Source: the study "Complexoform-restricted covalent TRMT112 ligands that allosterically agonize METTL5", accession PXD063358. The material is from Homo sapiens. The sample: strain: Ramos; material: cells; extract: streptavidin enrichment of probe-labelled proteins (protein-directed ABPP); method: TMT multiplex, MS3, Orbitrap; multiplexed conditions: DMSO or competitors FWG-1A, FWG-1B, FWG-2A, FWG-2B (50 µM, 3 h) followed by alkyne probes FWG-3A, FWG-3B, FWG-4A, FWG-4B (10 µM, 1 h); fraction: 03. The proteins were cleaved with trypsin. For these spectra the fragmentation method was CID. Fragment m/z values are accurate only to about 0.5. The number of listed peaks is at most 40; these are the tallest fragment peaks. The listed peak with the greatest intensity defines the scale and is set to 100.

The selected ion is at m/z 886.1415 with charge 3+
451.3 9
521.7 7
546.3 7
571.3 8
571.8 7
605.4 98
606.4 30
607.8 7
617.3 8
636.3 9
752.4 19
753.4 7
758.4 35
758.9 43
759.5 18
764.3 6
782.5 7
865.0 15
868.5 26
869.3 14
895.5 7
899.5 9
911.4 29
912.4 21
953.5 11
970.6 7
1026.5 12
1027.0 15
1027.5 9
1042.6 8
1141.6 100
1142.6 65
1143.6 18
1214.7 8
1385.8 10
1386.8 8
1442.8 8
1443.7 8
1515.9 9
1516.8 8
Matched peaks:
b7: 1141.6
y3: 605.4
b7 M+1: 1142.6
y11++: 758.4
y3 M+1: 606.4
y4: 752.4
b15++: 1027.0
b14++ or y6-NH3: 953.5
b9: 1385.8
y11: 1515.9
y1: 451.3
y5: 899.5
y9++: 636.3
b6: 1042.6
b9 M+1: 1386.8
b10 M+1: 1443.7
b7++: 571.3
b10: 1442.8
y8: 1214.7
y11 M+1: 1516.8
y4 M+1: 753.4
b6++: 521.7
b5: 895.5
b4: 782.5
y6: 970.6
y8++: 607.8
b4-H2O: 764.3
Sequences that fit: {"[TMTpro]-LSYNIM[Oxidation]VPFGPFAFM[Oxidation]PGK[TMTpro]": "99%"}
Molecular formula: C114[13C]14H192N22[15N]4O30S2 | Theoretical neutral mass: 2655.4090 Da | Mass error: -2.4 ppm | Share of listed intensity explained: 70% | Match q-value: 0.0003 | Protein match: Unconventional prefoldin RPB5 interactor 1 (URI1, O94763) | Order not shown by the fragments: L1-N4, P8-F9, P11-F12, P16-G17